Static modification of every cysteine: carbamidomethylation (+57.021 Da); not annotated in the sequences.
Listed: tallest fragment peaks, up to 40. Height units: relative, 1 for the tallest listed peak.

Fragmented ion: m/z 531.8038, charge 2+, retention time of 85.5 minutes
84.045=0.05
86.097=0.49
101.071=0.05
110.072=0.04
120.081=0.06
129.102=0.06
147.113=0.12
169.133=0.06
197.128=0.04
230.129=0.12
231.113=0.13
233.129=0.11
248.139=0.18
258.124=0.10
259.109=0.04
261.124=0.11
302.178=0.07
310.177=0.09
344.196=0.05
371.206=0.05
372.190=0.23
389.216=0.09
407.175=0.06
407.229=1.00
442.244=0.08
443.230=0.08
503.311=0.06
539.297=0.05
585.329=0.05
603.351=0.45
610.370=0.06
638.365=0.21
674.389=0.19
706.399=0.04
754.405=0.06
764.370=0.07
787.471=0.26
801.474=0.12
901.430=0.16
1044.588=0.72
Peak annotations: 147.113 is y1; 310.177 is y2; 407.229 is y3; 603.351 is y5; 302.178 is y5++; 674.389 is y6; 787.471 is y7; 389.216 is b3; 129.102 is y1-H2O; 258.124 is b2-H2O; 259.109 is b2-NH3; 371.206 is b3-H2O; 372.190 is b3-NH3; 442.244 is b4-H2O; 443.230 is b4-NH3; 539.297 is b5-H2O; 638.365 is b6-H2O; 101.071 is a1; 248.139 is a2; 169.133 is PV-CO internal; 197.128 is PV internal; 233.129 is PY-CO internal; 261.124 is PY internal; 84.045 is immonium Q-NH3; 86.097 is immonium L/I; 120.081 is immonium F
Sequences that fit:
1) QFLAPVPYK [99%]
PTMs: none
Molecular formula: C53H79N11O12
Theoretical neutral mass: 1061.5910 Da
Precursor error: +2.0 ppm
Bonds covered: 6 of 8
Order taken from the database: Q1-F2, P5-V6

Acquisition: The sample was prepared from Salmonella enterica subsp. enterica serovar Typhimurium str. 14028S. For digestion, trypsin was used. Data were collected on Q Exactive.